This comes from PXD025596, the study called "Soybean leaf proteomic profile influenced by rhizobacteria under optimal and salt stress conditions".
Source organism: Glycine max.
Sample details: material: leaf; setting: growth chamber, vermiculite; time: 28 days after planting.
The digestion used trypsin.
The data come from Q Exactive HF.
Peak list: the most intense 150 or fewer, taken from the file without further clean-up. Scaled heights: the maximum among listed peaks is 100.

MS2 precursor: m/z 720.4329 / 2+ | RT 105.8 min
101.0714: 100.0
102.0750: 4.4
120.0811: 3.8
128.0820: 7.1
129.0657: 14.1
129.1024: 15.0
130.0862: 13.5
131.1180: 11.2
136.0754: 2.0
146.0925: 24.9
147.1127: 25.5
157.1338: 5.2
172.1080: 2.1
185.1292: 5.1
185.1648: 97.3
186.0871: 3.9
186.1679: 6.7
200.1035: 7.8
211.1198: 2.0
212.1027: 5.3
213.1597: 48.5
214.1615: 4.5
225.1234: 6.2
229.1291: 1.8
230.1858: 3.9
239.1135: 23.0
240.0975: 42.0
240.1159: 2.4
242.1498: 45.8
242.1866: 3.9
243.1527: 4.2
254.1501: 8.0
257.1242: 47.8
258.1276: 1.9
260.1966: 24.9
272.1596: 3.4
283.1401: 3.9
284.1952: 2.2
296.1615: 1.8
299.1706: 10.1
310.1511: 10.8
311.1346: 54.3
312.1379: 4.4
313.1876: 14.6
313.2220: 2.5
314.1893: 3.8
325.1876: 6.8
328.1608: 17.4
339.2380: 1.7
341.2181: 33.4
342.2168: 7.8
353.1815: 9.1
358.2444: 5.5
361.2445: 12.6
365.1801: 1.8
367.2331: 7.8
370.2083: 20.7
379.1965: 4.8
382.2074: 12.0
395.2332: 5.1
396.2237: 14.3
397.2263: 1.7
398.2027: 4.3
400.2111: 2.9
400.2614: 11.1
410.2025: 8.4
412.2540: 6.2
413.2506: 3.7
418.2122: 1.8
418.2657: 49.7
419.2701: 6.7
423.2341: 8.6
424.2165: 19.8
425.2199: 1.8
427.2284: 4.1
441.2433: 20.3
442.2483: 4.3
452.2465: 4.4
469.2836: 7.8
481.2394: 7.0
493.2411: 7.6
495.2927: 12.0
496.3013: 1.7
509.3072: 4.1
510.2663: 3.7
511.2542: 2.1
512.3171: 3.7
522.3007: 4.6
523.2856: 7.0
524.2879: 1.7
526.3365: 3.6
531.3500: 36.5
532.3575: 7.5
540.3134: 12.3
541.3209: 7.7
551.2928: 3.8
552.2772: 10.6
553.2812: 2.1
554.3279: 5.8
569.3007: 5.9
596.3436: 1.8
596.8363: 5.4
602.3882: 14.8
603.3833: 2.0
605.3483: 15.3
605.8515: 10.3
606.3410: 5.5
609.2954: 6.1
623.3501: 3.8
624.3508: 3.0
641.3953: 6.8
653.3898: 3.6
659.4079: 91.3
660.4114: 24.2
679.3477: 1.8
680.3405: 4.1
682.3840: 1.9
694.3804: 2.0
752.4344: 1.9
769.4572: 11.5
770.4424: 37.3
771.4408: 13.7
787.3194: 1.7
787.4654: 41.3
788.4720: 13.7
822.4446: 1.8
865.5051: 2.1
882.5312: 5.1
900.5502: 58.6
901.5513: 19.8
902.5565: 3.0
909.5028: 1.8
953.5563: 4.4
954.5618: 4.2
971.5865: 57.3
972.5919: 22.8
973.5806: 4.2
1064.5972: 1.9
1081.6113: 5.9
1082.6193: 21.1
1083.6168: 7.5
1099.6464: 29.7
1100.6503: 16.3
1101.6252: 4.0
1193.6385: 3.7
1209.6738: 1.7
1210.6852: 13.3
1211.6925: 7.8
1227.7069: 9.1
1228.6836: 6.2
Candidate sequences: {"VLQQALQGALGTLK": "confident"}
Calculated mass: 1438.8508 Da
Bond coverage: 12 of 13
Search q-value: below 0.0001
Neutral mass: 1438.851 Da
Ion assignments: immonium Q 101.0714 | immonium Q 13C 102.0750 | int. GA 129.0657 | y1-H2O+ 129.1024 | y1-NH3+ 130.0862 | y1+ 147.1127 | int. AL-CO 157.1338 | int. QA-CO 172.1080 | int. AL 185.1292 | a2+ 185.1648 | int. QG 186.0871 | a2+ 13C 186.1679 | int. QA 200.1035 | b2+ 213.1597 | b2+ 13C 214.1615 | int. QQ-CO 229.1291 | int. LQ 242.1498 | y2-H2O+ 242.1866 | int. LQ 13C 243.1527 | int. LGT-H2O 254.1501 | int. QQ 257.1242 | int. QQ 13C 258.1276 | y2+ 260.1966 | int. LGT 272.1596 | int. LQG 299.1706 | int. QAL 313.1876 | a3+ 313.2220 | int. QAL 13C 314.1893 | int. QQA 328.1608 | b3+ 341.2181 | y3+ 361.2445 | int. LQQ 370.2083 | y4+ 418.2657 | y4+ 13C 419.2701 | int. LQQA 441.2433 | int. LQQA 13C 442.2483 | b4-NH3+ 452.2465 | a5+ 512.3171 | b5-H2O+ 522.3007 | b5-NH3+ 523.2856 | b5-NH3+ 13C 524.2879 | y5+ 531.3500 | y5+ 13C 532.3575 | b5+ 540.3134 | b5+ 13C 541.3209 | y6+ 602.3882 | y12-H2O++ 605.3483 | y12-H2O++ 13C 605.8515 | y7-H2O+ 641.3953 | y7+ 659.4079 | y7+ 13C 660.4114 | y8-H2O+ 769.4572 | y8-NH3+ 770.4424 | y8-NH3+ 13C 771.4408 | y8+ 787.4654 | y8+ 13C 788.4720 | y9+ 900.5502 | y9+ 13C 901.5513 | y9+ 13C2 902.5565 | y10+ 971.5865 | y10+ 13C 972.5919 | y11-NH3+ 1082.6193 | y11-NH3+ 13C 1083.6168 | y11+ 1099.6464 | y11+ 13C 1100.6503 | y12-NH3+ 1210.6852 | y12-NH3+ 13C 1211.6925 | y12+ 1227.7069